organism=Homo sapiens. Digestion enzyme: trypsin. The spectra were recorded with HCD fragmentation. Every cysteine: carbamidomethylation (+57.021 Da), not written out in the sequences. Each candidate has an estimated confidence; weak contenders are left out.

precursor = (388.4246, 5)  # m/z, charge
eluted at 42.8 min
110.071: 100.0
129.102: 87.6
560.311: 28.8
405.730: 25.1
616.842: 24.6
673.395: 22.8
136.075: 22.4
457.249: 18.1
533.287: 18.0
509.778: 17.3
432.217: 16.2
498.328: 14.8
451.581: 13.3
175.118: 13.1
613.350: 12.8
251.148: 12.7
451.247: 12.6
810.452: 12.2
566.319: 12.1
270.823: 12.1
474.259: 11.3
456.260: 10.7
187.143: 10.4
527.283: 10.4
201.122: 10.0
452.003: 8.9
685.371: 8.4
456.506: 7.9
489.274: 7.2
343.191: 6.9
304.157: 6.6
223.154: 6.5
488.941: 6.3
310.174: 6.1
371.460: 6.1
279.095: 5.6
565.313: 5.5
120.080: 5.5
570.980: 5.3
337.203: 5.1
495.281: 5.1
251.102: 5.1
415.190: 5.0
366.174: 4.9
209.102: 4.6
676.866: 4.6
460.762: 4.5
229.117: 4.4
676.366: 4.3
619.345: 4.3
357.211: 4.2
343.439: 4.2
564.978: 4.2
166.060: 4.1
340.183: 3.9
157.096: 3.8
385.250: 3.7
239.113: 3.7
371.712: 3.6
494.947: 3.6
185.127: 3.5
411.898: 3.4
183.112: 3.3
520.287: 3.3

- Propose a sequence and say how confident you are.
    VKLDIHTLAHHLKQER (99%)

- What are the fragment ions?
  110.071 [imm(H)], 175.118 [y1], 185.127 [LA internal], 201.122 [LD-CO internal], 209.102 [AH internal], 223.154 [IH-CO internal], 229.117 [LD internal], 239.113 [HT internal], 251.148 [IH internal], 270.823 [y6+++], 304.157 [y2], 337.203 [y5++], 340.183 [y8+++], 357.211 [KLD internal], 366.174 [DIH internal], 405.730 [y6++], 415.190 [y3-NH3], 432.217 [y3], 457.249 [y11+++], 474.259 [y7++], 494.947 [y12+++], 495.281 [y12+++ M+1], 509.778 [y8++], 533.287 [y13+++], 560.311 [y4], 566.319 [y9++], 570.980 [y14+++], 616.842 [y10++], 673.395 [y5], 676.366 [y11-H2O++], 676.866 [y11-H2O++ M+1], 685.371 [y11++], 810.452 [y6]